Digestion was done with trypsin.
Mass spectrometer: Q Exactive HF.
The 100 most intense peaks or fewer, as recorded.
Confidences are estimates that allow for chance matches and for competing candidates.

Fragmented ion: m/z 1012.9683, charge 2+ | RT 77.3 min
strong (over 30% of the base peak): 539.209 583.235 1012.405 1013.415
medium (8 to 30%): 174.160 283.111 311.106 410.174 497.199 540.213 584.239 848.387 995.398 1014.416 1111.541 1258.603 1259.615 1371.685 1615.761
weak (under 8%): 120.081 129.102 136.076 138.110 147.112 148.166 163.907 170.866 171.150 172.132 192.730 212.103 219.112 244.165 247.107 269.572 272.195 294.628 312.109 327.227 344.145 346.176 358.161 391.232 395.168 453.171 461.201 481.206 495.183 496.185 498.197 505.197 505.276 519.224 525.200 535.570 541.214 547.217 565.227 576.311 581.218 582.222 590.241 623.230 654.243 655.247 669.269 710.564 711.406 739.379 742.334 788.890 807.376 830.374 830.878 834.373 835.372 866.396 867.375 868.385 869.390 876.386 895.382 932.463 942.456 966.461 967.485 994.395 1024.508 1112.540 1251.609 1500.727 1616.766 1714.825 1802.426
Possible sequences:
  M[+15.9949]YVDEIFSGLDYANFPK (0.99)
Modified residues: oxidation on M1
Molecular formula: C94H133N19O29S
Monoisotopic mass: 2023.9237 Da
Error: -0.8 ppm
Bonds covered: 14 of 16
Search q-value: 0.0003
Interpreted peaks: y1 at 147.112, y2 at 244.165, y3 at 391.232, y4 at 505.276, y5 at 576.311, y6 at 739.379, y8 at 967.485, y9 at 1024.508, y10 at 1111.541, y11 at 1258.603, y12 at 1371.685, y13 at 1500.727, y14 at 1615.761, y15 at 1714.825, b2 at 311.106, b3 at 410.174, b4 at 525.200, b5 at 654.243, y1-H2O at 129.102, b2-CH4SO at 247.107, b3-CH4SO at 346.176, b4-CH4SO at 461.201, b5-CH4SO at 590.241, a2 at 283.111, internal VDE at 344.145, internal DEI at 358.161, imm F at 120.081, imm Y at 136.076, b2 isotope at 312.109, b5 isotope at 655.247, y10 isotope at 1112.540, y11 isotope at 1259.615, y14 isotope at 1616.766